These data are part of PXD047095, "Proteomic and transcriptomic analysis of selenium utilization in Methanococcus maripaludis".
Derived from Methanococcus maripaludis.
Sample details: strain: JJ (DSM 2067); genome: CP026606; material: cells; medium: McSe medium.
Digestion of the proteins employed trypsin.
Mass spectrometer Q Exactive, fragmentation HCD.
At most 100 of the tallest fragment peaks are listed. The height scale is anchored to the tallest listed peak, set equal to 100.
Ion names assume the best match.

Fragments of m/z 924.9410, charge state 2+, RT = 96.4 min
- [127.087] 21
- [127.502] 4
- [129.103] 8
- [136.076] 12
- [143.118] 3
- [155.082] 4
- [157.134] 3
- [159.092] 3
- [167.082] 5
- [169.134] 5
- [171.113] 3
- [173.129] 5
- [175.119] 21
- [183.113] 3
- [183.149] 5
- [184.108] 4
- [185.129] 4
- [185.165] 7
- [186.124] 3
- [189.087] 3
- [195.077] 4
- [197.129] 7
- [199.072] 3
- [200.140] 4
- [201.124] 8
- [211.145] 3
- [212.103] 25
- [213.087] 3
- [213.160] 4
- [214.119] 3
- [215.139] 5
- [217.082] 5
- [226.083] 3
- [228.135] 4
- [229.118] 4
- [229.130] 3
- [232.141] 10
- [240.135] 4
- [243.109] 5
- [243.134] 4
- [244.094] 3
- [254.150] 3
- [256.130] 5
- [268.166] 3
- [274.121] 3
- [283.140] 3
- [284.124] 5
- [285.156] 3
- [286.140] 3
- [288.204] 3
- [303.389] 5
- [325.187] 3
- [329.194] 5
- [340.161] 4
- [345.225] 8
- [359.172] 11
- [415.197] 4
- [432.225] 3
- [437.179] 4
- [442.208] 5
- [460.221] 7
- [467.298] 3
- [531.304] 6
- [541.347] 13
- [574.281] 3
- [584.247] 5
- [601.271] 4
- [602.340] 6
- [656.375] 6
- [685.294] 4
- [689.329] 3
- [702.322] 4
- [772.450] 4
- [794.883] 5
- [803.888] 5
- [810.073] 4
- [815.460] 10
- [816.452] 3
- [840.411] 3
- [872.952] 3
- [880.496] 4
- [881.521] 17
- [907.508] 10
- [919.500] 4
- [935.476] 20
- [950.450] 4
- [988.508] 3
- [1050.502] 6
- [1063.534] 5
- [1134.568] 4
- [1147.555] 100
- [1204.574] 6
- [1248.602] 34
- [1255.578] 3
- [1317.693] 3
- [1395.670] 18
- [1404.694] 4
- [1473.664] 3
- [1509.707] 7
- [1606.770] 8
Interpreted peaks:
* 175.12 = y1+ +R
* 232.14 = y2+ +G
* 345.23 = y3+ +L
* 531.30 = y4+ +W
* 602.34 = y5+ +A
* 935.48 = y7+ +FE(cam)
* 1050.50 = y8+ +D
* 1147.56 = y9+ +P
* 574.28 = y9++
* 1248.60 = y10+ +T
* 1395.67 = y11+ +F
* 1509.71 = y12+ +N
* 1606.77 = y13+ +P
* 803.89 = y13++
* 243.11 = b3+ +GAN
* 340.16 = b4+ +P
* 601.27 = b6+ +NF
* 702.32 = b7+ +T
* 689.33 = y11-H2O++
* 794.88 = y13-H2O++
* 226.08 = b3-NH3+
* 437.18 = b5-NH3+
* 584.25 = b6-NH3+
* 685.29 = b7-NH3+
* 143.12 = LG-CO internal
* 171.11 = LG internal
* 184.11 = NP-CO internal
* 212.10 = NP internal
* 213.09 = PD internal
* 283.14 = ANP internal
* 359.17 = PNF internal
* 460.22 = PNFT internal
* 159.09 = imm W
Assignment: GANPNFTPDFE(cam)AWLGR [0.75]; another sequence or form [0.25]
Precursor neutral mass: 1847.867 Da